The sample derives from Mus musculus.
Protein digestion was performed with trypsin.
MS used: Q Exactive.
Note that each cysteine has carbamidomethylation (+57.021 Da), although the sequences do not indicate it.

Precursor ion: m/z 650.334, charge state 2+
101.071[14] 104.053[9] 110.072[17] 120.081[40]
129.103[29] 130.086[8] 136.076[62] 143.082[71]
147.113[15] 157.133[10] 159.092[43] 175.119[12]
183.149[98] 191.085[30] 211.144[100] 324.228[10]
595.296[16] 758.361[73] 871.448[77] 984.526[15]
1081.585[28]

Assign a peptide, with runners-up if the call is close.
SMPLIYWFSR [secure, 99%]

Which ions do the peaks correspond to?
imm M 104.053
imm F 120.081
imm Y 136.076
imm W 159.092
y1 175.119
PL-CO internal 183.149
a2 191.085
PL internal 211.144
PLI internal 324.228
y4 595.296
y5 758.361
y6 871.448
y7 984.526
y8 1081.585

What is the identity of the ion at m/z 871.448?
m/z 871.448 is assigned as y6, that is, the last 6 residues (IYWFSR), charge 1+.

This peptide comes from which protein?
Inositol 1,4,5-trisphosphate-gated calcium channel ITPR3 (Itpr3, P70227), residues 2189 to 2198.

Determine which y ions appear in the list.
y1, y4, y5, y6, y7 and y8.

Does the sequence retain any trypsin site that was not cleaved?
Zero missed sites.